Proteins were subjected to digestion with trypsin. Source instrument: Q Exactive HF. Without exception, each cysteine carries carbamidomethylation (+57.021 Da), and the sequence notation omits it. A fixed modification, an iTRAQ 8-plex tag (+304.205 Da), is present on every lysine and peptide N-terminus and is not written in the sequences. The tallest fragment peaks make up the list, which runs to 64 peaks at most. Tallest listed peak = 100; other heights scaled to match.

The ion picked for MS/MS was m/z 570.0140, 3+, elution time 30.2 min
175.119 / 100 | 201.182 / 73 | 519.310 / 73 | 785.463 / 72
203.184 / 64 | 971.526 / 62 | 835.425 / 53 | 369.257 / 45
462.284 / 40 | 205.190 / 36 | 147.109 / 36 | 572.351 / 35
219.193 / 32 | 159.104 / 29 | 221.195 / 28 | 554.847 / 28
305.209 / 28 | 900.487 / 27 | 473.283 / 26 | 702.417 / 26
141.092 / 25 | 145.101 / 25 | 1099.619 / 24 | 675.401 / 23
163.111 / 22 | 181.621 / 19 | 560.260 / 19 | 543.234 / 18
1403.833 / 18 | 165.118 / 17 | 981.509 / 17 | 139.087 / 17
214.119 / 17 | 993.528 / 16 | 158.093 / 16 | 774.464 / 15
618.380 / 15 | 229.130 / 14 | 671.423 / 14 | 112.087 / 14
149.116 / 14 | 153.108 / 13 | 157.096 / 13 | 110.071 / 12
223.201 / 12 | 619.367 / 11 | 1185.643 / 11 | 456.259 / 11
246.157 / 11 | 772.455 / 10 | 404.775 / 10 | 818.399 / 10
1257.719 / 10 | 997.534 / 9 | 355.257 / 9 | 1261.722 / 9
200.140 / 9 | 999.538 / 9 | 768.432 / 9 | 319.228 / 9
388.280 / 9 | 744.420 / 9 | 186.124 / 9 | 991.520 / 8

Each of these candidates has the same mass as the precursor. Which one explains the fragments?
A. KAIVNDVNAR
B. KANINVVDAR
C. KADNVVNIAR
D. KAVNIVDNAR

C: KADNVVNIAR.

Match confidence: 0.99
What each peak is:
R-17 immonium 112.087
y1-17 158.093
y1 175.119
y2-17 229.130
y2 246.157
b1^2 369.257
b2^2 404.775
y4-17 456.259
b3^2 462.284
y4 473.283
b4^2 519.310
y5 572.351
b6^2 618.380
y6 671.423
b7^2 675.401
y7-17 768.432
y7 785.463
y8 900.487
y9 971.526